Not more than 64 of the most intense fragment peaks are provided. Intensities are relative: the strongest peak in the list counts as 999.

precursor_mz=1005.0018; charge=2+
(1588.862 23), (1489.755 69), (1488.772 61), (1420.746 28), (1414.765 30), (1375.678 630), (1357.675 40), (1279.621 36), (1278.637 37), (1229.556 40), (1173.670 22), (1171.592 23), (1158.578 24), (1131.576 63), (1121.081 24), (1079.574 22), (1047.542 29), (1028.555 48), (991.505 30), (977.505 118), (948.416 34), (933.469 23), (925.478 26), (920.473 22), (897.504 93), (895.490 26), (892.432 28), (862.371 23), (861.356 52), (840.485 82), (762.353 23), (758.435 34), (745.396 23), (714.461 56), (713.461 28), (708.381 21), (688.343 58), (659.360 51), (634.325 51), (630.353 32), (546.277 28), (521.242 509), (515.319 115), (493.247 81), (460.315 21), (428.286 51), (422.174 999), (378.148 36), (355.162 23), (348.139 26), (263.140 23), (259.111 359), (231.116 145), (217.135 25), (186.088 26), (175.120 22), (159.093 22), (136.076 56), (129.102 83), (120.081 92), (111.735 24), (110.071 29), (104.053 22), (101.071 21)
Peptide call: (+26)-TMYVIPFCMGPLDSPLAK
Confidence: fairly confident, 90%
Modifications: an acetaldehyde adduct on the N-terminus | Precursor mass error: +0.9 ppm | Explained intensity: 75% | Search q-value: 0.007 | Source protein: Phosphoenolpyruvate carboxykinase [GTP] (pckG, B2URF0) | Position in protein: 113-130 | Taxon: Akkermansia muciniphila | Neutral mass: 2007.989 Da | Stretches of unproven order: T1-M2, P11-L12, P15-K18
Peak assignments:
- Imm-M, 104.053
- Imm-F, 120.081
- y1-18, 129.102
- Imm-Y, 136.076
- a2, 231.116
- b2, 259.111
- int YV, 263.140
- int PFC, 348.139
- b3, 422.174
- y4, 428.286
- a4, 493.247
- y5, 515.319
- b4, 521.242
- y6, 630.353
- b5, 634.325
- y13^2+, 688.343
- y8, 840.485
- y9, 897.504
- y10, 1028.555
- y11, 1131.576
- y12, 1278.637
- y13-18, 1357.675
- y13, 1375.678
- y14, 1488.772

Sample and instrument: Source organism: Akkermansia muciniphila ATCC BAA-835. Conditions of this sample: strain: MucT (ATCC BAA-835); material: cells; medium: basal medium; treatment: vehicle control; time: 12 h. Proteins were subjected to digestion with trypsin. Instrument used: Orbitrap Exploris 480. Fragmentation used: HCD.